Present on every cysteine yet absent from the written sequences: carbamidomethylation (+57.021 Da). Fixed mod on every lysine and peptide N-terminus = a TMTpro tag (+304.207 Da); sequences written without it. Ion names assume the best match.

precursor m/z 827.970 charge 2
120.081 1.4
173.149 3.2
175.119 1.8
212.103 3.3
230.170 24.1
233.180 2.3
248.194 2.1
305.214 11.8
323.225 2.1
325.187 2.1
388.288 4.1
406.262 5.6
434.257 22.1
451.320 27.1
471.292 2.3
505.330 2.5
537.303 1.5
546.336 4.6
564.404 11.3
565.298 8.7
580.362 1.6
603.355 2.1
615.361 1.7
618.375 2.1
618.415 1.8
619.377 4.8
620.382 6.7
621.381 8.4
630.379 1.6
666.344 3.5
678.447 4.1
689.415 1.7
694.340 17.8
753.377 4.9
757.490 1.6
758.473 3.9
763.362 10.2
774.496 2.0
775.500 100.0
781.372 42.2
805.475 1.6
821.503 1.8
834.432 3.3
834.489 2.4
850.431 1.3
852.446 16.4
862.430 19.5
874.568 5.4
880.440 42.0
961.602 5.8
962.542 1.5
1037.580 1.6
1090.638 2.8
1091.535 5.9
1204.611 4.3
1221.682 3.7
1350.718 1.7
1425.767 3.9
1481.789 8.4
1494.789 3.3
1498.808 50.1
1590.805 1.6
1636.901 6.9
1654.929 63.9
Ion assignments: 212.103 = int PN, 305.214 = tag ion, 325.187 = int PNL, 406.262 = a1, 434.257 = b1, 451.320 = y1, 537.303 = a2, 564.404 = y2, 565.298 = b2, 666.344 = a3, 678.447 = y3, 694.340 = b3, 753.377 = a4, 757.490 = y4-H2O, 758.473 = y4-NH3, 763.362 = b4-H2O, 775.500 = y4, 781.372 = b4, 852.446 = a5, 862.430 = b5-H2O, 874.568 = y5, 880.440 = b5, 961.602 = y6, 1090.638 = y7, 1091.535 = b7, 1204.611 = b8, 1221.682 = y8, 1654.929 = p
Candidate sequences:
  EMESVPNLK (0.99)
Calculated monoisotopic mass: 1653.9257 Da
Explained intensity: 72%
Cleavages seen: 8 of 8
Organism: Python bivittatus
Measured neutral mass: 1653.925 Da
Order not shown by the fragments: none

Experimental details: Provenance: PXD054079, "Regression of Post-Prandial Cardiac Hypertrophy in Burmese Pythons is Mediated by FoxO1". The biological material was derived from Python bivittatus. Recorded for this sample: material: heart ventricle tissue; mixed: pooled feeding timepoints (TMT multiplex). Cleavage enzyme: trypsin. Acquisition instrument: Q Exactive HF-X. Charge deconvolution was applied to those fragments whose charge was readable.